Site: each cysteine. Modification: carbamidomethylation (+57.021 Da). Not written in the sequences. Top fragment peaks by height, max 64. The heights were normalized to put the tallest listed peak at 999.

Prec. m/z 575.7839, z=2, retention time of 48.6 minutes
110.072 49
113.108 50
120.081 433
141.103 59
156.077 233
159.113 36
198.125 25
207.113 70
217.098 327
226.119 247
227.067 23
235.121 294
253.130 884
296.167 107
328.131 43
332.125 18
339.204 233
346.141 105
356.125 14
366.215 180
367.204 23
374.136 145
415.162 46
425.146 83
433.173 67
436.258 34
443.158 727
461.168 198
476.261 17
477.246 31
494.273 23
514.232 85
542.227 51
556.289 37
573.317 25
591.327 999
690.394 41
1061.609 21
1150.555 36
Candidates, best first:
1. [-17.0265]-QDFSVPQLPH 99%
Intensity explained: 85%; Bond coverage: 8 of 9
Peak assignments: imm(H) (110.072); imm(F) (120.081); y1 (156.077); internal-PQ-CO (198.125); internal-PQ (226.119); b2 (227.067); y2-H2O (235.121); y2 (253.130); y5²⁺ (296.167); internal-PQL (339.204); a3 (346.141); b3-H2O (356.125); y3 (366.215); b3 (374.136); a4 (433.173); internal-PQLP (436.258); b4-H2O (443.158); b4 (461.168); y4-H2O (476.261); y4-NH3 (477.246); y4 (494.273); b5-H2O (542.227); y5 (591.327); y6 (690.394); precursor (1150.555)

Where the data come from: Taxon: Homo sapiens. Spectra were acquired by HCD fragmentation.